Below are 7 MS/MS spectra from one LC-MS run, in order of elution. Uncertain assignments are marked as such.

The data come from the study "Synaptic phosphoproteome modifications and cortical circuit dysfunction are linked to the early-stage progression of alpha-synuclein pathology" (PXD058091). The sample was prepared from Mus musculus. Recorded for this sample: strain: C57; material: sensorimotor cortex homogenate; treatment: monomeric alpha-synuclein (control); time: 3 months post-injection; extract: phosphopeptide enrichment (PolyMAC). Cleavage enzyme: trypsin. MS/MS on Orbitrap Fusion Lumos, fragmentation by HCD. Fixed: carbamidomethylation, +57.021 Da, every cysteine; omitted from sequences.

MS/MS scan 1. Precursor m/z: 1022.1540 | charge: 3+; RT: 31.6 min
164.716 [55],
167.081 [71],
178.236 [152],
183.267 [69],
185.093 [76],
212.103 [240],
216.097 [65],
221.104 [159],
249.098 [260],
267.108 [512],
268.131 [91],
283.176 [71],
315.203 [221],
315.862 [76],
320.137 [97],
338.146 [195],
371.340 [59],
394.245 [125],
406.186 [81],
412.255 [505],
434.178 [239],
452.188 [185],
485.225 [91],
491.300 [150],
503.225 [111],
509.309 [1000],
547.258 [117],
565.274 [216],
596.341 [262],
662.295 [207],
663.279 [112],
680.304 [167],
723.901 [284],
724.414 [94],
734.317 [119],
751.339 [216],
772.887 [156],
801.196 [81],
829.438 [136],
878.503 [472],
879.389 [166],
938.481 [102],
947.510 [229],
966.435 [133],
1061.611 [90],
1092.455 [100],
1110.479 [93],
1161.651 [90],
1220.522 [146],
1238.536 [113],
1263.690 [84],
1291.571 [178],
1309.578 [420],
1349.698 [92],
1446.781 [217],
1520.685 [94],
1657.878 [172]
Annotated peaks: int PS-H2O 167.081; int PS 185.093; int PN 212.103; int QS 216.097; b2-H2O 249.098; b2 267.108; int PGK 283.176; y3 315.203; b3-H2O 320.137; b3 338.146; y4-H2O 394.245; y4 412.255; b4-H2O 434.178; b4 452.188; b10-H2O²⁺ 503.225; y5 509.309; b5-H2O 547.258; b5 565.274; y6 596.341; b6-H2O 662.295; b6-NH3 663.279; b6 680.304; y15-H3PO4²⁺ 723.901; b7-NH3 734.317; b7 751.339; y15²⁺ 772.887; y17-H3PO4²⁺ 829.438; y9 878.503; b8 879.389; b9 966.435; b11 1110.479; y12-H3PO4 1161.651; b12-H2O 1220.522; b12 1238.536; b13-H2O 1291.571; b13 1309.578; y15-H3PO4 1446.781; b15 1520.685; y17-H3PO4 1657.878
Best hit: EHANIDAQSGSQAPNPSTTIS(ph)PGKSPPPAK (0.80); or EHANIDAQSGSQAPNPSTT(ph)ISPGKSPPPAK (0.10)

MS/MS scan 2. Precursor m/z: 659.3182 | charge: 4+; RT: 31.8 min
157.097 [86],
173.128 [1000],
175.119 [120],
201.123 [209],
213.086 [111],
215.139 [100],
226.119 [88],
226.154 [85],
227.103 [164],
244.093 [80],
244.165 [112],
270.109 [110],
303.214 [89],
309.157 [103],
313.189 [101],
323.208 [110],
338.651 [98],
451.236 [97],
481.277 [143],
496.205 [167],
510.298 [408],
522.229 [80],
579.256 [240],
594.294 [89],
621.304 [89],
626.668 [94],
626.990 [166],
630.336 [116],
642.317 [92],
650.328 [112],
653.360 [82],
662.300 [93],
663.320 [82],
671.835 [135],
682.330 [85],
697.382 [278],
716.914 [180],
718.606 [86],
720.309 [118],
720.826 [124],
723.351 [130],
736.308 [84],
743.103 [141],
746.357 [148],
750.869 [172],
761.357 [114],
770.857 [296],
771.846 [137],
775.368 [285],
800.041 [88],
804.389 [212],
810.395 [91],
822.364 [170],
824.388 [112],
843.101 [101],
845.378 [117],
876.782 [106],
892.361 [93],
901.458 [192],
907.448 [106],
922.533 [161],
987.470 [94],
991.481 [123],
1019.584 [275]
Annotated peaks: y3-H3PO4²⁺ 157.097; y2-H2O 226.154; y2 244.165; b3 270.109; y3-H3PO4 313.189; y5-H3PO4 481.277; b5 496.205; y5 579.256; y7-H3PO4 653.360; b8 822.364
Best hit: GPDPEPTQPGTVKNPPEAATAPAS(ph)PK (0.90)
Mass error: +2.4 ppm; Residues whose order the peaks leave open: G1-D3, P4-E5, P6-Q8, P9-A21, P22-S24, P25-K26

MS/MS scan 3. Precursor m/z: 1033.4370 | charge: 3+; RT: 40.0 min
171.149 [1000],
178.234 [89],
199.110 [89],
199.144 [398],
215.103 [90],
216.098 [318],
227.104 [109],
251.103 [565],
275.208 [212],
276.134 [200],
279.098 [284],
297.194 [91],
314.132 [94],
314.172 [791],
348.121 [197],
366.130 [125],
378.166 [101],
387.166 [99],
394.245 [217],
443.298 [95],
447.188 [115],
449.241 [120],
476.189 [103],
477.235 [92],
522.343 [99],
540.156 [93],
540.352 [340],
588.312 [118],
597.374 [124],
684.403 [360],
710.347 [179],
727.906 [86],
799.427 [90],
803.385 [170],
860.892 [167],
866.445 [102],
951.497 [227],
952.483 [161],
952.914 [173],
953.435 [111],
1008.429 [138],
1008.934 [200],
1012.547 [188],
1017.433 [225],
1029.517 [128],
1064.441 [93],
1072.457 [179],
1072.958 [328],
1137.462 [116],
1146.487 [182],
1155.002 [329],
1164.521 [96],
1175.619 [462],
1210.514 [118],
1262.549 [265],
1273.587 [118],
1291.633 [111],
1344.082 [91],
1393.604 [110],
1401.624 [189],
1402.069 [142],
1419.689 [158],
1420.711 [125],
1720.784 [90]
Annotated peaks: a2 171.149; b2 199.144; int VD 215.103; int SQ 216.098; int YS 251.103; y2 275.208; int QF 276.134; int DY 279.098; int PAK 297.194; b3 314.172; int DYS-H2O 348.121; int DYS 366.130; int VDY 378.166; int PPAK 394.245; y4 443.298; a4 449.241; b4 477.235; y5 540.352; y11²⁺ 588.312; y6 597.374; y7 684.403; y13²⁺ 710.347; y8 799.427; y15²⁺ 803.385; y16²⁺ 860.892; y18-H3PO4²⁺ 952.914; y10 1012.547; y19-H3PO4²⁺ 1017.433; y21-H3PO4²⁺ 1155.002; y11 1175.619; y23-H3PO4²⁺ 1262.549; y24-H3PO4²⁺ 1344.082; y13 1419.689; y16 1720.784
Best hit: VVDYSQFQES(ph)DDADEDYGRDSGPPAKK (0.99)
Mass error: +2.1 ppm; Residues whose order the peaks leave open: S5-D11, A13-D14, E15-D16, G18-R19, P24-A25

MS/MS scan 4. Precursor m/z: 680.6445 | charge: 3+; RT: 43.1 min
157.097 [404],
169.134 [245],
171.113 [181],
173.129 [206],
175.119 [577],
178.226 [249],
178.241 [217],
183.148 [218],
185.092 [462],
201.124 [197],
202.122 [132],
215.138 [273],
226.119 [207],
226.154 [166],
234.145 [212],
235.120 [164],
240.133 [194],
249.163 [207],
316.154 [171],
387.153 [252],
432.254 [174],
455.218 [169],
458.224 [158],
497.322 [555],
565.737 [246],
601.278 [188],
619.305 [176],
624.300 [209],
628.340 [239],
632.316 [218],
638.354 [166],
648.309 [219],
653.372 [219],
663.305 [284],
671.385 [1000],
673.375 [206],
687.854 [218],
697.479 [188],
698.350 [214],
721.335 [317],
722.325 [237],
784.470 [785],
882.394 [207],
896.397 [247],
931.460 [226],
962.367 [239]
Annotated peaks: a2 157.097; y1 175.119; b2 185.092; y4²⁺ 249.163; b4 387.153; y4 497.322; y12-H3PO4²⁺ 638.354; y6-H2O 653.372; y6 671.385; y7 784.470; b9-H3PO4 962.367
Best hit: SPSDLS(ph)PES(ph)PVLSSPPKR (0.85)
Mass error: +5.0 ppm; Residues whose order the peaks leave open: S1-P2, S3-D4, L5-V11, P15-K17

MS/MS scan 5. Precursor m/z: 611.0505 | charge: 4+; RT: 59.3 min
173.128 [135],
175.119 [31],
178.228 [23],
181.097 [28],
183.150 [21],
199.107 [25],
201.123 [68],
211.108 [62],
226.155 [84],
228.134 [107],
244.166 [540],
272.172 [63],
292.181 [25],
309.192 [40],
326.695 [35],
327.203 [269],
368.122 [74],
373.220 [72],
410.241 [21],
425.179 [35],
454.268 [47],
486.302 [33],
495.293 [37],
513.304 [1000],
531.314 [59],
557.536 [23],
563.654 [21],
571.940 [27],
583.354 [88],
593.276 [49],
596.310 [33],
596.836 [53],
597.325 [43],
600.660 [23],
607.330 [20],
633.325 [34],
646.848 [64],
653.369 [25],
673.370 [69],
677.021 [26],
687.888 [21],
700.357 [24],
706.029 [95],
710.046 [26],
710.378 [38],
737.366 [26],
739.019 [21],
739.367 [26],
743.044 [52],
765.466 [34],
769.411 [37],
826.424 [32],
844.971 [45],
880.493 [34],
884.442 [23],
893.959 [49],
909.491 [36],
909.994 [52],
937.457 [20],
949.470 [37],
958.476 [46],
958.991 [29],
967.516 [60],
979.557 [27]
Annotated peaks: y1 175.119; b2-NH3 211.108; b2 228.134; y2 272.172; y5²⁺ 292.181; y6-H3PO4²⁺ 326.695; y3 373.220; b4-H2O 410.241; y4 486.302; y5 583.354; y11-H3PO4²⁺ 596.836; y7-H3PO4 765.466; y8-H3PO4 880.493; y16-H3PO4²⁺ 893.959; y17-H3PO4²⁺ 958.476; b9-NH3 967.516
Best hit: VQSLEGEKLS(ph)PKSDIS(ph)PLTPR (0.95)
Mass error: +3.2 ppm; Residues whose order the peaks leave open: V1-Q2, S3-S16

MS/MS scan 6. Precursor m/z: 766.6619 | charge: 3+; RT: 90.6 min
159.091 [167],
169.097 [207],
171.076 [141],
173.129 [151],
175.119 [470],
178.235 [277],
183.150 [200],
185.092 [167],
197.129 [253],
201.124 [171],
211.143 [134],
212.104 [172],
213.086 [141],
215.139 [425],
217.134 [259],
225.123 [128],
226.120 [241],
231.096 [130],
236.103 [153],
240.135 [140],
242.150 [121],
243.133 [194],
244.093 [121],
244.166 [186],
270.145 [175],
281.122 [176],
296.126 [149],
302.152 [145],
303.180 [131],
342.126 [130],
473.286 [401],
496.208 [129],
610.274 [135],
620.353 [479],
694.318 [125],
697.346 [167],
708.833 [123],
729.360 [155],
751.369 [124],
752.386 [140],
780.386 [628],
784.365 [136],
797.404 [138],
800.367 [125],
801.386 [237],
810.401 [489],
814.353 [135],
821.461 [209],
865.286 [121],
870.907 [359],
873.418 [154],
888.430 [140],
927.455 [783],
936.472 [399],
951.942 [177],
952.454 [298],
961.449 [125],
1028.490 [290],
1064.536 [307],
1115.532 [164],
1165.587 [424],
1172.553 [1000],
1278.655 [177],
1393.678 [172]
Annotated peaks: y1 175.119; b3-H3PO4 244.093; int PFG 302.152; y2 303.180; y4 473.286; y5 620.353; y12²⁺ 708.833; y6 780.386; b8-NH3 865.286; y15²⁺ 873.418; y7 927.455; y8 1028.490; y9 1115.532; y10 1172.553
Best hit: SSS(ph)PNNTNPFGSTFCFGLQR (0.60); or SS(ph)SPNNTNPFGSTFCFGLQR (0.15); or S(ph)SSPNNTNPFGSTFCFGLQR (0.15); or SSSPNNT(ph)NPFGSTFCFGLQR (0.10)

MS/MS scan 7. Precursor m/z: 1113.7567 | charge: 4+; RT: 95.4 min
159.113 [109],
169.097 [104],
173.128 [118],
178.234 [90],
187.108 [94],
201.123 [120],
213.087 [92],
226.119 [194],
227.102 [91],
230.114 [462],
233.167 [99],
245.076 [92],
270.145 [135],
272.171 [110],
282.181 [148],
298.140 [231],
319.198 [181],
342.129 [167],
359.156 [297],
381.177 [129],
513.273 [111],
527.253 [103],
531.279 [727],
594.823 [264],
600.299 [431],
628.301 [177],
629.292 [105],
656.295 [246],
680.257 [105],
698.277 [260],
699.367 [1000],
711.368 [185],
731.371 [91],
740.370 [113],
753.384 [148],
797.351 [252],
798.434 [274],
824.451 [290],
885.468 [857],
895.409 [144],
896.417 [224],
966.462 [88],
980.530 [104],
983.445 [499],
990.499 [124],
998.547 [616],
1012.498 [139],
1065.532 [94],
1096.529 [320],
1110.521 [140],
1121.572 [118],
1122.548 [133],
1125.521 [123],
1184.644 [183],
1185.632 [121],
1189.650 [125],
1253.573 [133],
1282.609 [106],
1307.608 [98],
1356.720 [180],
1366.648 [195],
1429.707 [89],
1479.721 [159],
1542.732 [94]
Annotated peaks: int SV-CO 159.113; int PA 169.097; int SV 187.108; y2-NH3 201.123; b2-NH3 213.087; int PQ 226.119; int EP 227.102; b2 230.114; int DE 245.076; int EPA 298.140; y3 319.198; b3-NH3 342.129; b3 359.156; y5-H2O 513.273; b5 527.253; y5 531.279; y6-H3PO4 600.299; b6 656.295; y6-H2O 680.257; y6 698.277; y7-H3PO4 699.367; int PQKDEL 711.368; b13-H2O²⁺ 731.371; b13²⁺ 740.370; y7 797.351; y8-H3PO4 798.434; y9-H3PO4 885.468; y8 896.417; y9 983.445; y10-H3PO4 998.547; y10 1096.529; y12-H3PO4 1184.644; b11 1253.573; b12 1366.648; b13 1479.721
Best hit: TQEPAEPQKDELLGFTDQSFS(ph)PEDAESLSVLSVVS(ph)PDTAK (0.55); or TQEPAEPQKDELLGFTDQS(ph)FSPEDAESLSVLSVVS(ph)PDTAK (0.15); or TQEPAEPQKDELLGFT(ph)DQSFSPEDAESLSVLSVVS(ph)PDTAK (0.10); or TQEPAEPQKDELLGFTDQSFSPEDAES(ph)LSVLSVVS(ph)PDTAK (0.10)